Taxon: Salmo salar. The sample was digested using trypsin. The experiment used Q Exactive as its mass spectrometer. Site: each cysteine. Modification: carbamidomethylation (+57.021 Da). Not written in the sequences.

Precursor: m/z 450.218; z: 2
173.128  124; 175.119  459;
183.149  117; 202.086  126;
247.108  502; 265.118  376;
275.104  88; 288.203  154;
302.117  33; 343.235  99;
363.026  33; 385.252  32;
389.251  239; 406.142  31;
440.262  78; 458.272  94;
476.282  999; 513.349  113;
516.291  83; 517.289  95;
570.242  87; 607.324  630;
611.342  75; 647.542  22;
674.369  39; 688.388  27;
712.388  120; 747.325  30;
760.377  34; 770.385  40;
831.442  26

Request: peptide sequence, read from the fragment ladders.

The neutral mass of the precursor (m/z 450.218, 2+) is 898.421 Da.

y ions read from the C-terminal end; the starting point is water plus a proton (19.018):
y1 175.119: +156.101 = R
y2 288.203: +113.084 = L/I
y3 389.251: +101.048 = T
y4 476.282: +87.031 = S
y5 607.324: +131.042 = M
y6 770.385: +163.061 = Y
Between the last y ion and the whole peptide (MH+): 129.04 = E

Peptide match EYMSTIR; calc. mass 898.422 Da. The steps do not tell L from I, so the letters chosen there are not shown by the ladders.

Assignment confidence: confident
Labelled peaks: 175.119 (y1); 288.203 (y2); 389.251 (y3); 476.282 (y4); 607.324 (y5); 770.385 (y6); 458.272 (y4-H2O); 275.104 (b2-H2O); 406.142 (b3-H2O); 265.118 (a2)